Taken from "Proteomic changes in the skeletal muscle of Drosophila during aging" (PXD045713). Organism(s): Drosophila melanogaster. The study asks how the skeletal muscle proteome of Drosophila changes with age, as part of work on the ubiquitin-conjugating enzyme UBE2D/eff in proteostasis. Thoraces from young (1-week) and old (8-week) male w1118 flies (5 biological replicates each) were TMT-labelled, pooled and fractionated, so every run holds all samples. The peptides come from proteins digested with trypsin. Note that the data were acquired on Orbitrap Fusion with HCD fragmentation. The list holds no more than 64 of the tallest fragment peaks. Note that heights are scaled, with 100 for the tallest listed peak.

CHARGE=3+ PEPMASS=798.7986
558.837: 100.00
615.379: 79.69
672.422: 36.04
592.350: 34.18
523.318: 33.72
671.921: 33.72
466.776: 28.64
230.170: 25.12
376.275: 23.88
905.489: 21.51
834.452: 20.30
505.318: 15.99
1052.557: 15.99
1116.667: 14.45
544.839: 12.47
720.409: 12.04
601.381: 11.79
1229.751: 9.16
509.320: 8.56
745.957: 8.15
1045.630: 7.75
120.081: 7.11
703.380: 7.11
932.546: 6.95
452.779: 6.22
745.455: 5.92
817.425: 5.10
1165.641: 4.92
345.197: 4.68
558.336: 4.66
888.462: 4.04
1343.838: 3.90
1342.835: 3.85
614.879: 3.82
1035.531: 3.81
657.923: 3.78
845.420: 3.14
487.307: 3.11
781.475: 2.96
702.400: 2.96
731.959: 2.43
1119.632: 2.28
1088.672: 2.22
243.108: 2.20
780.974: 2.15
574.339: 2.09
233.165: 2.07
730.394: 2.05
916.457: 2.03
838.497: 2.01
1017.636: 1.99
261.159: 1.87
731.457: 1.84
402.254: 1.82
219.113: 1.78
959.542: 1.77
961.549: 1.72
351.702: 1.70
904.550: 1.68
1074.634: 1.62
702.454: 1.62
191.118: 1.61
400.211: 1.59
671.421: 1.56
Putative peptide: [TMT6plex]-DK[TMT6plex]TELALLFANQSEK[TMT6plex], confident
Mods: a TMT 6/10/11-plex tag on the N-terminus, a TMT 6/10/11-plex tag on K2 and a TMT 6/10/11-plex tag on K15
Calculated monoisotopic mass: 2393.3775 Da
Share of listed intensity explained: 89%
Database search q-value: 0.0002
Precursor neutral mass: 2393.374 Da
Assignments:
558.837: 100.00 = b6(2+)
615.379: 79.69 = b7(2+)
672.422: 36.04 = b8(2+) M+1
592.350: 34.18 = y3
523.318: 33.72 = b5(2+)
671.921: 33.72 = b8(2+)
466.776: 28.64 = b4(2+)
230.170: 25.12 = cleaved tag
376.275: 23.88 = y1
905.489: 21.51 = y6
834.452: 20.30 = y5
505.318: 15.99 = y2
1052.557: 15.99 = y7
1116.667: 14.45 = b6
544.839: 12.47 = none
720.409: 12.04 = y4
601.381: 11.79 = none
1229.751: 9.16 = b7
509.320: 8.56 = none
745.957: 8.15 = b9(2+) M+1
1045.630: 7.75 = b5
120.081: 7.11 = immonium F
703.380: 7.11 = y4-17
932.546: 6.95 = b4
452.779: 6.22 = none
745.455: 5.92 = b9(2+)
817.425: 5.10 = y5-17
1165.641: 4.92 = y8
345.197: 4.68 = b1
558.336: 4.66 = none
888.462: 4.04 = y6-17
1343.838: 3.90 = b8 M+1
1342.835: 3.85 = b8
614.879: 3.82 = none
1035.531: 3.81 = y7-17
657.923: 3.78 = none
845.420: 3.14 = none
487.307: 3.11 = y2-18
781.475: 2.96 = b10(2+) M+1
702.400: 2.96 = y4-18
731.959: 2.43 = none
1119.632: 2.28 = none
1088.672: 2.22 = a6
243.108: 2.20 = internal-NQ
780.974: 2.15 = b10(2+)
574.339: 2.09 = y3-18
233.165: 2.07 = internal-LF-28
730.394: 2.05 = none
916.457: 2.03 = none
838.497: 2.01 = none
1017.636: 1.99 = a5
261.159: 1.87 = internal-LF
731.457: 1.84 = none
402.254: 1.82 = b3(2+)
219.113: 1.78 = internal-FA
959.542: 1.77 = none
961.549: 1.72 = none
351.702: 1.70 = y4-18(2+)
904.550: 1.68 = a4
1074.634: 1.62 = none
702.454: 1.62 = b2
191.118: 1.61 = internal-FA-28
400.211: 1.59 = none
671.421: 1.56 = none